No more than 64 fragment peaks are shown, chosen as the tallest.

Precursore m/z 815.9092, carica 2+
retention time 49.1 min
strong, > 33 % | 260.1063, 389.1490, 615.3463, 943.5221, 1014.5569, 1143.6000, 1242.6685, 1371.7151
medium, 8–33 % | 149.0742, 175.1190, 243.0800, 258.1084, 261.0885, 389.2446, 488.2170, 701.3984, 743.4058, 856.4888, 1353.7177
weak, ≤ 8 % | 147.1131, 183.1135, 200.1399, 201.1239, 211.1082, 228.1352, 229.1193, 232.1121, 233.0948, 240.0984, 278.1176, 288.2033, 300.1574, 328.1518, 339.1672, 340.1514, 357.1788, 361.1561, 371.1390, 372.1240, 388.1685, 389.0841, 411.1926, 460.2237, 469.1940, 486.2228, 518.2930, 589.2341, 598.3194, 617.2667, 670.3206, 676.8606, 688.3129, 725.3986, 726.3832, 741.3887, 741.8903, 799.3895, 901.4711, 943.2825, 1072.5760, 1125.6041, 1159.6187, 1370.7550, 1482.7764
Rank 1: MQQ(+0.98)VEASLQPETLR - 99%
Modifications: deamidation on Q3; Calculated monoisotopic mass: 1629.8032 Da; Matched intensity: 82%; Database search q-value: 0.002
Interpreted peaks: 1143.6000 y10+ | 615.3463 y5+ | 1014.5569 y9+ | 389.1490 b3+ | 943.5221 y8+ | 1242.6685 y11+ | 260.1063 b2+ | 1371.7151 y12+ | 743.4058 y6+ | 856.4888 y7+ | 175.1190 y1+ | 488.2170 b4+ | 258.1084 internal-QQ(+0.98) | 243.0800 b2-NH3+ | 357.1788 internal-QQ(+0.98)V | 598.3194 y5-NH3+ | 460.2237 a4+ | 726.3832 y6-NH3+ | 372.1240 b3-NH3+ | 229.1193 internal-Q(+0.98)V | 183.1135 internal-SL-H2O | 288.2033 y2+ | 201.1239 internal-SL | 371.1390 b3-H2O+ | 725.3986 y6-H2O+ | 300.1574 internal-VEA | 361.1561 a3+ | 741.8903 y13-H2O++ 13C | 518.2930 y4+ | 232.1121 a2+ | 486.2228 internal-QQ(+0.98)VE | 741.3887 y13-H2O++ | 328.1518 internal-PET

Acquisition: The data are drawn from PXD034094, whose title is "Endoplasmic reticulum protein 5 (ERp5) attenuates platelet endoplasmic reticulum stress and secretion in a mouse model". The sample was obtained from Mus musculus. The study asks how loss of the intracellular protein disulphide isomerase ERp5 (Pdia6) affects platelet ER stress and secretion, using mice with a platelet-specific ERp5 knockout (Pf4Cre+/ERp5fl/fl) and wild-type controls. Platelet lysates and thrombin-activated releasates were profiled by label-free proteomics. The sample: genotype: wild type; material: platelet releasate; treatment: thrombin 0.5 U/ml; time: 5 min; sex: male. Protease for the digest: trypsin. Run on Q Exactive HF, fragmented with HCD.